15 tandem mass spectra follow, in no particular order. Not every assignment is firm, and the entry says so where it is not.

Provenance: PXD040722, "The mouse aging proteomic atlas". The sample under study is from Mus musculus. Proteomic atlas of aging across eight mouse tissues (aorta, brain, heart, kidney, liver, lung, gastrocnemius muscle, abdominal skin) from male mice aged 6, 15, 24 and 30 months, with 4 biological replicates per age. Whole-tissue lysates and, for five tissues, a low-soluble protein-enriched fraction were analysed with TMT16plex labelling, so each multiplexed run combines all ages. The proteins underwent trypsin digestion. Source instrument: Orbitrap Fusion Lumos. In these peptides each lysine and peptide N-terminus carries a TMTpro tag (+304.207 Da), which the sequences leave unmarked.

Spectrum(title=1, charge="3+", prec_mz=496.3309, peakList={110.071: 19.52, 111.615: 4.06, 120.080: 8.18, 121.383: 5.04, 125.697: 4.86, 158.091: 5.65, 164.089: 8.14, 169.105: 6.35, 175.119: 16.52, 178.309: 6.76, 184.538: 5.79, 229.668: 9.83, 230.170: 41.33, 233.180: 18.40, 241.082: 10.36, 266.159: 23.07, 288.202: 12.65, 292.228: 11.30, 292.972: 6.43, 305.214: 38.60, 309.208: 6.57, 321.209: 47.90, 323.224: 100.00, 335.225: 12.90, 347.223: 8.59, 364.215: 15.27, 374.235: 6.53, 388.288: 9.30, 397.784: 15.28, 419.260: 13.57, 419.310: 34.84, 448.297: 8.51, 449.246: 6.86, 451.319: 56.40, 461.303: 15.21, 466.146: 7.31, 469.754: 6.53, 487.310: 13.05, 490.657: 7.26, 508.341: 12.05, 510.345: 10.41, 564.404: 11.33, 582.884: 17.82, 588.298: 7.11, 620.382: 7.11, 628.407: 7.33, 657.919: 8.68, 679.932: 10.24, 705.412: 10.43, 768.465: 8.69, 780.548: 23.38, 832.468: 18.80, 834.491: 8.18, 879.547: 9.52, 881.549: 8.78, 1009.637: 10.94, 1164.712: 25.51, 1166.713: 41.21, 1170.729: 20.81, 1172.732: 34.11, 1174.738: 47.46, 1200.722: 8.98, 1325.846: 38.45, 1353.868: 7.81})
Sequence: unknown
Observed mass: 1485.971 Da

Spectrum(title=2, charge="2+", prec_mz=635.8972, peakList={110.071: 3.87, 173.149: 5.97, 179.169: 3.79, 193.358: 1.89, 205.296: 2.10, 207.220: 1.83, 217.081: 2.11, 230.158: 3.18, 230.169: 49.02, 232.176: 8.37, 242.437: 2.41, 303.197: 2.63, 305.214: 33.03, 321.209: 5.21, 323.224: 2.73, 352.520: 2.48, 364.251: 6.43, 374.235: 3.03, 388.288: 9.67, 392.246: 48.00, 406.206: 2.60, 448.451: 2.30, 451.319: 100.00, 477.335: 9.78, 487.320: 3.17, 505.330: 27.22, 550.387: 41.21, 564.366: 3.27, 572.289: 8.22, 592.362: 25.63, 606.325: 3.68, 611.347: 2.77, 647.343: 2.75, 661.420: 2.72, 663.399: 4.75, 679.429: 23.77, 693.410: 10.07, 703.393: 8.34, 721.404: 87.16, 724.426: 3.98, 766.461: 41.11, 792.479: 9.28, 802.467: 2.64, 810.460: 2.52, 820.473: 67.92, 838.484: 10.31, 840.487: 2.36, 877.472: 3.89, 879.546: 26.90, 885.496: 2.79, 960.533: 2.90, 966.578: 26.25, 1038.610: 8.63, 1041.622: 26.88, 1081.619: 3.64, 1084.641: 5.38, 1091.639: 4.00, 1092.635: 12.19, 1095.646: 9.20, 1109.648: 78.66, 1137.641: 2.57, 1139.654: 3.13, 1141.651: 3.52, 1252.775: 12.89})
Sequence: unknown
Observed mass: 1269.780 Da

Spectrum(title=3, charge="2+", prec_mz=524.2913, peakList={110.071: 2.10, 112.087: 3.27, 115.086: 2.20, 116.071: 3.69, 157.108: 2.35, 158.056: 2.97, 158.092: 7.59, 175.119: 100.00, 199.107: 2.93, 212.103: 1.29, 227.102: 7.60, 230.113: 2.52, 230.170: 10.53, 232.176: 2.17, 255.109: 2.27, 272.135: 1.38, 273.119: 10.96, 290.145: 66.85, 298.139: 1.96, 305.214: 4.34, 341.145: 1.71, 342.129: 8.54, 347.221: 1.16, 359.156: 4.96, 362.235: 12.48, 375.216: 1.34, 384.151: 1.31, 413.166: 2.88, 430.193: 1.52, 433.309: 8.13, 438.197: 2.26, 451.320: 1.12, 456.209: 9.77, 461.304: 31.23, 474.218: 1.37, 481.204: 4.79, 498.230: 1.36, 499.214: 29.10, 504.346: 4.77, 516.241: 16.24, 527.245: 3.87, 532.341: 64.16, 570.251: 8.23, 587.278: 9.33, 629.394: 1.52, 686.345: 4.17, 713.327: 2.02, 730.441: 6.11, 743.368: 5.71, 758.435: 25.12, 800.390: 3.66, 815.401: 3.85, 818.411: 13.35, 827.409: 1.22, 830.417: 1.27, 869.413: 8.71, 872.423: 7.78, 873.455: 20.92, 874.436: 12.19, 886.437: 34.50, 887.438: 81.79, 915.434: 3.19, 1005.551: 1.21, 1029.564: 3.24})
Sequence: GGLPEDR
Estimated confidence: favoured
Observed mass: 1046.568 Da
Labelled peaks:
175.119 y1
290.145 y2
532.341 b3
499.214 y4-NH3
758.435 b5
873.455 b6
516.241 y4
362.235 b1
273.119 y2-NH3
342.129 int PED
227.102 int PE
158.092 y1-NH3
730.441 a5
504.346 a3
305.214 cleaved tag
686.345 y6
112.087 immonium R-NH3
199.107 int PE-CO
157.108 y1-H2O
629.394 b4
272.135 y2-H2O
498.230 y4-H2O

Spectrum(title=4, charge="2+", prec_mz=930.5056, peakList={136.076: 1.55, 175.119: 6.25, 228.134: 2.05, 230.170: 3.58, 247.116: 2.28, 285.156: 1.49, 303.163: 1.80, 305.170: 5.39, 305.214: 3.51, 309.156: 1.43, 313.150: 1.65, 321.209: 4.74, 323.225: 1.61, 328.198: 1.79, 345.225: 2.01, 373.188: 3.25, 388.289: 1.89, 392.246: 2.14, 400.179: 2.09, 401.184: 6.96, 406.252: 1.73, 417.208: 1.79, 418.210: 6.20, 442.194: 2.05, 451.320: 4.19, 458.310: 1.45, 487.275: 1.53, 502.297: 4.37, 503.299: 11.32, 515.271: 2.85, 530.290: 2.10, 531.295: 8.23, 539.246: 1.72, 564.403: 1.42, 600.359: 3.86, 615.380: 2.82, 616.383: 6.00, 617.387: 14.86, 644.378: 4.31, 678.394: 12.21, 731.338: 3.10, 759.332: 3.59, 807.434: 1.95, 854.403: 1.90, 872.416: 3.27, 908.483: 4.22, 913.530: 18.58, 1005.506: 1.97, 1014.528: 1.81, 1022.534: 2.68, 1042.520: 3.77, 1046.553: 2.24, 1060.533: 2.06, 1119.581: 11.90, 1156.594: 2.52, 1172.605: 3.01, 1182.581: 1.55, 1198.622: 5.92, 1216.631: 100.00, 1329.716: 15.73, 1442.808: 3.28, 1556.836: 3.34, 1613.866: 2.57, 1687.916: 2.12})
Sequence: none found
Observed mass: 1858.997 Da

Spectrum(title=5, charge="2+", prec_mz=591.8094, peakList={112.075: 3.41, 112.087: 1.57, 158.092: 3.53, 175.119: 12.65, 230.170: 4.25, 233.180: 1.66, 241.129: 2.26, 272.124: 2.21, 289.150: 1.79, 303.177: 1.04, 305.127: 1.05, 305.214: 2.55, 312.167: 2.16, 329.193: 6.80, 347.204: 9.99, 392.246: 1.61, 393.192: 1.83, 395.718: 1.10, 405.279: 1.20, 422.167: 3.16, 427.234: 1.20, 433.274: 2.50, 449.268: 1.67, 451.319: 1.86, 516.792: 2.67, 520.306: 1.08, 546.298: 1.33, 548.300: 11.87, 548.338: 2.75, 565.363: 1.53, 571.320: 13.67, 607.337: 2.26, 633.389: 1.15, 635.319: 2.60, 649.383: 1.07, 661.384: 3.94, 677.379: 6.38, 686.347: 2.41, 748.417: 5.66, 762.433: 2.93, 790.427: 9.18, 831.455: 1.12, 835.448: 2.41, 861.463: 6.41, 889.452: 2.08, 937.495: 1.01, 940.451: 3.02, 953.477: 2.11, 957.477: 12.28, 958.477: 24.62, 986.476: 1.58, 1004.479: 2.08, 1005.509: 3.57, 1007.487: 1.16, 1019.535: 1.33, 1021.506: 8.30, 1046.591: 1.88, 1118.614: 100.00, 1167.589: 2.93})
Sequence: QDLEAM(ox)R
Estimated confidence: probable
PTMs: oxidation on M6 | Cleavages seen: 6 of 6 | Observed mass: 1181.604 Da
Labelled peaks:
571.320 y5-CH4SO
175.119 y1
548.300 b2
790.427 b4
329.193 y3-CH4SO
861.463 b5
661.384 b3
158.092 y1-NH3
762.433 a4
635.319 y5
305.214 cleaved tag
433.274 b1
686.347 y6-CH4SO
393.192 y3
112.087 immonium R-NH3
405.279 a1
633.389 a3
520.306 a2
305.127 y2-NH3

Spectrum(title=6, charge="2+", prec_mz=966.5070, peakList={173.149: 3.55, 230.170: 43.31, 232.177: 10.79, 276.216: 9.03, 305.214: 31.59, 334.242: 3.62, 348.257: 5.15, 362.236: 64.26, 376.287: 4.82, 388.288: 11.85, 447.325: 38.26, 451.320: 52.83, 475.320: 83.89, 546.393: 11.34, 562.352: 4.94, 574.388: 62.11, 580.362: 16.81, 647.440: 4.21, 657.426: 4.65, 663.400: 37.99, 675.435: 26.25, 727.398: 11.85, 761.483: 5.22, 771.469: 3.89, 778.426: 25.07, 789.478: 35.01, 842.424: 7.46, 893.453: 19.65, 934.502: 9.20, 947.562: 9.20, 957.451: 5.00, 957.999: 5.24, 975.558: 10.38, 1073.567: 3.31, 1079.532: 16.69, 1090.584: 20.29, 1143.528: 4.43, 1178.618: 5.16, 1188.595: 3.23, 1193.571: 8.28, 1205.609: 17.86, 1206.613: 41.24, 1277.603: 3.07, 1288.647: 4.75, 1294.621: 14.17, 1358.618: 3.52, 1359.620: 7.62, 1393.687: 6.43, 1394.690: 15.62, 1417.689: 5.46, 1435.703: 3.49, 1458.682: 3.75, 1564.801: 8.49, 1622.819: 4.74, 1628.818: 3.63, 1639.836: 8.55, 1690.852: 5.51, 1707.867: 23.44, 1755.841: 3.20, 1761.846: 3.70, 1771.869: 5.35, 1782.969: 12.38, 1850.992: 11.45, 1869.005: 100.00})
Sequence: none found
Observed mass: 1930.999 Da

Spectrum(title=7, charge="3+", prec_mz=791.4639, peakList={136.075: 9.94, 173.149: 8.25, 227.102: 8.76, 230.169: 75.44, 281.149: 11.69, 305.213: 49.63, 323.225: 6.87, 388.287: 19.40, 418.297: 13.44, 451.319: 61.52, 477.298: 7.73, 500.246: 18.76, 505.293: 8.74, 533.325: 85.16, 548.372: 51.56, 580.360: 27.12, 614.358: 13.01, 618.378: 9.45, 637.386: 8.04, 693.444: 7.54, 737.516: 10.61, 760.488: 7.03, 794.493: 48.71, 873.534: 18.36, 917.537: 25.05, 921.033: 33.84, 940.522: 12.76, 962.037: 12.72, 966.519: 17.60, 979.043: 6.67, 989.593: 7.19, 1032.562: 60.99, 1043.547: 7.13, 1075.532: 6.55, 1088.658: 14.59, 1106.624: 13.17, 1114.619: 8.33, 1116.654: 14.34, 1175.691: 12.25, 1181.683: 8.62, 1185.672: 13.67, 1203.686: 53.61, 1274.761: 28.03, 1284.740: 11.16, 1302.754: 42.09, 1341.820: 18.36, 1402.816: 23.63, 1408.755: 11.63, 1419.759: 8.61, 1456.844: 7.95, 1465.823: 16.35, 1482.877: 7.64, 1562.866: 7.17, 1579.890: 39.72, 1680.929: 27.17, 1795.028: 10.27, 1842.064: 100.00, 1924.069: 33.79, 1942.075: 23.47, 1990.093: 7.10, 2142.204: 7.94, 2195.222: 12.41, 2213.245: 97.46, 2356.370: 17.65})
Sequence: no reliable match
Observed mass: 2371.370 Da

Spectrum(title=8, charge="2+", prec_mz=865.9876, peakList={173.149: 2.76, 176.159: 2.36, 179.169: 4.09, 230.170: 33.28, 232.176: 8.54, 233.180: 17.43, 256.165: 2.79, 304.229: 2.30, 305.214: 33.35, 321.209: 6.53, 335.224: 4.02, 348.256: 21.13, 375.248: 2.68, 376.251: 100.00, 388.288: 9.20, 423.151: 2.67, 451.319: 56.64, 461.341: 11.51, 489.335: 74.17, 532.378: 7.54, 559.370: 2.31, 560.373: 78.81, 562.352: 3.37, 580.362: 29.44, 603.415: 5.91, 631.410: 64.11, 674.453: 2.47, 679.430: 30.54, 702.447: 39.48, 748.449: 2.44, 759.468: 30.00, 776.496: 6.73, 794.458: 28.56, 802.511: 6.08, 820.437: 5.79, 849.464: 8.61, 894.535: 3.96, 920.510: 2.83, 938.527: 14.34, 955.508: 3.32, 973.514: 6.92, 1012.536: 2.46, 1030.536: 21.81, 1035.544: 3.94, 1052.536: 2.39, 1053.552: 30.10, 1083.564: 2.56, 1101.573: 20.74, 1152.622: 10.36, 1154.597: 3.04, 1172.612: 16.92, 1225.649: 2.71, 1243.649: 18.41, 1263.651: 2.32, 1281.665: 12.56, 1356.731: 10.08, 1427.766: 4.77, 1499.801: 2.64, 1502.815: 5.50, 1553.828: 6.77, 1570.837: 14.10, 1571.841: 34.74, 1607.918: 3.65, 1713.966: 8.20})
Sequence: no reliable match
Observed mass: 1729.961 Da

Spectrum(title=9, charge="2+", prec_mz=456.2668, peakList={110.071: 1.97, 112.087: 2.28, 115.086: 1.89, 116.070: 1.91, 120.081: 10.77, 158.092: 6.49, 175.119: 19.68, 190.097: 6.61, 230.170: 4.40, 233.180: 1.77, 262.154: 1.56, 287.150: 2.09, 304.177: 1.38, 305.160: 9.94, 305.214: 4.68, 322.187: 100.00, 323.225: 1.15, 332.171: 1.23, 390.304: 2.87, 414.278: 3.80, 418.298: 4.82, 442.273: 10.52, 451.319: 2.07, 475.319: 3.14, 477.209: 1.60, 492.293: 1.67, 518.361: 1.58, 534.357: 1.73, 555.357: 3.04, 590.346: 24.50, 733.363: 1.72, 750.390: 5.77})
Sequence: unidentified
Observed mass: 910.519 Da

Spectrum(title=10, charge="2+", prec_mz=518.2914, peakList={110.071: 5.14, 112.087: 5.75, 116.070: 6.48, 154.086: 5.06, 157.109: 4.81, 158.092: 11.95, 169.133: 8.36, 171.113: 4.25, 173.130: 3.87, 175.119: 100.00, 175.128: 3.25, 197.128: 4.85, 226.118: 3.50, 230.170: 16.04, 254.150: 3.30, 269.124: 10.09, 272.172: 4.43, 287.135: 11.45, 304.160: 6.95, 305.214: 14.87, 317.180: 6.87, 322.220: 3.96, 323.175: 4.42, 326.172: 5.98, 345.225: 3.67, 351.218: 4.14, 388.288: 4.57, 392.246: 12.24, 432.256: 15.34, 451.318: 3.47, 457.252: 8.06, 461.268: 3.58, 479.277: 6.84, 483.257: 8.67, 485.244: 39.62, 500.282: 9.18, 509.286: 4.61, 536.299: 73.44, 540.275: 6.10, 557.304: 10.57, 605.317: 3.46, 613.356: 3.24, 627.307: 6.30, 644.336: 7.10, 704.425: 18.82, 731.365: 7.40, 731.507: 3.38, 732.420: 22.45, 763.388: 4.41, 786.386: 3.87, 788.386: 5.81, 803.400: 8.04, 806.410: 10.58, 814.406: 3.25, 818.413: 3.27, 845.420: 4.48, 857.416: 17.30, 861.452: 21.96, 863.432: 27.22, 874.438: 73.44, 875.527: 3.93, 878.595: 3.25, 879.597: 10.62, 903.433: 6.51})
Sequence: SSGPVER
Estimated confidence: favoured
Observed mass: 1034.568 Da
Labelled peaks:
175.119 y1
536.299 b3
732.420 b5
704.425 a5
305.214 cleaved tag
392.246 b1
158.092 y1-NH3
287.135 y2-NH3
557.304 y5
500.282 y4
483.257 y4-NH3
169.133 int PV-CO
644.336 y6
304.160 y2
479.277 b2
627.307 y6-NH3
540.275 y5-NH3
326.172 int PVE
112.087 immonium R-NH3
197.128 int PV
157.109 y1-H2O
509.286 prec-H2O 2+
461.268 b2-H2O
254.150 int GPV

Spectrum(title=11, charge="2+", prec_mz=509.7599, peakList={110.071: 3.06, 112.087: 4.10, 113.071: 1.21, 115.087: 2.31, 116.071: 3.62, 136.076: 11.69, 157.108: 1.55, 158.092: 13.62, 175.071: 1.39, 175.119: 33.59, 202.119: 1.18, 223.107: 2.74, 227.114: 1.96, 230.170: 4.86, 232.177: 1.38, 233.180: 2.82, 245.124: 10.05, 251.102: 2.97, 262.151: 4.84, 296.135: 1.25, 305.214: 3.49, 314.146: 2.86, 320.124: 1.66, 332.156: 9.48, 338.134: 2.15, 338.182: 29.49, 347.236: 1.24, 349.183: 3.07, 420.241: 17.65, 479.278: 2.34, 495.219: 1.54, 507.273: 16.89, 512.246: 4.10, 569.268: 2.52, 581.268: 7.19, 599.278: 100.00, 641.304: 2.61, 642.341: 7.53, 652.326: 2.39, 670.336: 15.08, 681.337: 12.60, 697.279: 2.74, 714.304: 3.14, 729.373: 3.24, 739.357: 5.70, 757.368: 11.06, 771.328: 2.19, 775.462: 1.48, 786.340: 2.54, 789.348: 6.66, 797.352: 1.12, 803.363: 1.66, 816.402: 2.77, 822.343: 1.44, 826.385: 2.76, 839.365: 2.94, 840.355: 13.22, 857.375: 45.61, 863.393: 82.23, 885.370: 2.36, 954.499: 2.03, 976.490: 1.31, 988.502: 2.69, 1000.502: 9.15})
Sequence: no peptide assigned
Observed mass: 1017.505 Da

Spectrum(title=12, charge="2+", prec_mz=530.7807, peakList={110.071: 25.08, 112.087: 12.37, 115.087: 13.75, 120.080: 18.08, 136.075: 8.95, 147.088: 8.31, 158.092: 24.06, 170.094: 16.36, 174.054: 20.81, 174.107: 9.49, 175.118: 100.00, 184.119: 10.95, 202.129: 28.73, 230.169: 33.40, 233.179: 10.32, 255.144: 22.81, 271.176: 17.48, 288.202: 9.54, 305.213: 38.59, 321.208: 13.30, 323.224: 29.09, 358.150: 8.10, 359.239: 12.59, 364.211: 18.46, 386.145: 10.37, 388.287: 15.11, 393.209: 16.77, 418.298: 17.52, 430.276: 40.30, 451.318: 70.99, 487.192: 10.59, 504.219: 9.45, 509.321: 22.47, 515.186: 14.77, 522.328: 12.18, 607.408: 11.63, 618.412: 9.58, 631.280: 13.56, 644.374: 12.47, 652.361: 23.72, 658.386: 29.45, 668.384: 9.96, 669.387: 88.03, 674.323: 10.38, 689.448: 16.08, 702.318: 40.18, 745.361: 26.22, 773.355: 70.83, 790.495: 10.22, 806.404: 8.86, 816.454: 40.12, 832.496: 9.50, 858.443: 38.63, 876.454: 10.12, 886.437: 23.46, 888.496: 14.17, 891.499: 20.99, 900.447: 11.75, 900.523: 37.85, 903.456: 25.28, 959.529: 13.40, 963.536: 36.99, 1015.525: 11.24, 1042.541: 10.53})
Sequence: no reliable match
Observed mass: 1059.547 Da

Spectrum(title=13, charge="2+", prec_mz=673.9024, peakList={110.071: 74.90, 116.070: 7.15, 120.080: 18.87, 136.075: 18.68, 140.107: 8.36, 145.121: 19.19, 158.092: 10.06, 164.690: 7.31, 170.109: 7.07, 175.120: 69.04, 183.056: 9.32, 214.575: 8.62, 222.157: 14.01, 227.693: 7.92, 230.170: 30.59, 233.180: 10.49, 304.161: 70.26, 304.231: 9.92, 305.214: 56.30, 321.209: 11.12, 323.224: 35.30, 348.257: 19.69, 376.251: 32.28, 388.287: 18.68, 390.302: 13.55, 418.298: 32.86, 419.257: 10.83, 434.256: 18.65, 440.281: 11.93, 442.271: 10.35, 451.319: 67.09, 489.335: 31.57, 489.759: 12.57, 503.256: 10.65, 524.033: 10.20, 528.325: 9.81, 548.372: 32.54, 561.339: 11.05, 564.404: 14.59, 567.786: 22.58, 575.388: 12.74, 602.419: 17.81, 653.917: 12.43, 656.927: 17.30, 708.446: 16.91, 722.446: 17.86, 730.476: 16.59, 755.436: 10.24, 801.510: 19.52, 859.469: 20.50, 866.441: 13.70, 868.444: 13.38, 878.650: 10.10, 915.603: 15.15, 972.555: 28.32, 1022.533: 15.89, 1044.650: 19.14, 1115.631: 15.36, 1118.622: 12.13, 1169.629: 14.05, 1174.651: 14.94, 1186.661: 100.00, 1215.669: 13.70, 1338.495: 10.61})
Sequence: ALLQALEER
Estimated confidence: probable
PTMs: only the fixed ones | Cleavages seen: 7 of 8 | Observed mass: 1345.790 Da
Labelled peaks:
304.161 y2
175.120 y1
305.214 cleaved tag
376.251 b1
489.335 b2
348.257 a1
801.510 b5
602.419 b3
730.476 b4
158.092 y1-NH3

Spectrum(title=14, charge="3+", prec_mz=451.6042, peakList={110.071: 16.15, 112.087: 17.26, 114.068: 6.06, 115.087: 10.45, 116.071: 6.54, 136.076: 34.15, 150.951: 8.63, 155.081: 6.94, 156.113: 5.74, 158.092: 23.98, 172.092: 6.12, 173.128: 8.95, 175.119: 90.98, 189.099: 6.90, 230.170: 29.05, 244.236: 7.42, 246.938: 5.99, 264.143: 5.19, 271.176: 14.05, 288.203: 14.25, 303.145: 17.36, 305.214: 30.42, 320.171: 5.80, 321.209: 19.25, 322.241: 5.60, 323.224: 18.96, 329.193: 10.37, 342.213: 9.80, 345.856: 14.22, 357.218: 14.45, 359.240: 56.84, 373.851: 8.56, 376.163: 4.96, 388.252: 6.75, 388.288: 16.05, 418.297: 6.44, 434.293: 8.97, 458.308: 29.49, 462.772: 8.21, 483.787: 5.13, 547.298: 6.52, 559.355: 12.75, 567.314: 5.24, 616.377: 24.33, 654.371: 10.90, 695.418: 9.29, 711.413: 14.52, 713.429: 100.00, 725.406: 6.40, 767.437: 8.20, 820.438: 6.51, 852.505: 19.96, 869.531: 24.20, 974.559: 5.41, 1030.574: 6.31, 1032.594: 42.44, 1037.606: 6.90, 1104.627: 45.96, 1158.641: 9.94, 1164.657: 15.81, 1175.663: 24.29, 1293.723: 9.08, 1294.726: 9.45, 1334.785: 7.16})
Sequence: no confident match
Observed mass: 1351.791 Da

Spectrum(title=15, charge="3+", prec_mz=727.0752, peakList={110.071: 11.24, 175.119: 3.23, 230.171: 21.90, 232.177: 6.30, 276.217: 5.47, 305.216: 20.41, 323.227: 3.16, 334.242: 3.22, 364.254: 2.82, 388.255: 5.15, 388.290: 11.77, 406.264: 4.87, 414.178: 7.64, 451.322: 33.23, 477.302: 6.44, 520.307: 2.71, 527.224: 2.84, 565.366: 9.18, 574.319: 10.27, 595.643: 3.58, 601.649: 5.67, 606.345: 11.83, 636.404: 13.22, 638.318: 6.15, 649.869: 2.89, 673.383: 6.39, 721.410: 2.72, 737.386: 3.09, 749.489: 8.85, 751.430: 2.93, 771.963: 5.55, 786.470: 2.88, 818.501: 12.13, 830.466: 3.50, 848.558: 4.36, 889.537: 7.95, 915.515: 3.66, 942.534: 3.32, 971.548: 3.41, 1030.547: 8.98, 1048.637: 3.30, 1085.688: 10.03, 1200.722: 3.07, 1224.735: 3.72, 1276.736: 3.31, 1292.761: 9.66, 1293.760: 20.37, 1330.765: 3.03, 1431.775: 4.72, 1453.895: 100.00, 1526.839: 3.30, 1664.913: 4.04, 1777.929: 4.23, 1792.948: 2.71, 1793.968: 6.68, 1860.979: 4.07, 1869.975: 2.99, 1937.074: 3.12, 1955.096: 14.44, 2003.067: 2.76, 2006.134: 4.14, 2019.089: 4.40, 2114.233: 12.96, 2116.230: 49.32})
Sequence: no reliable match
Observed mass: 2178.204 Da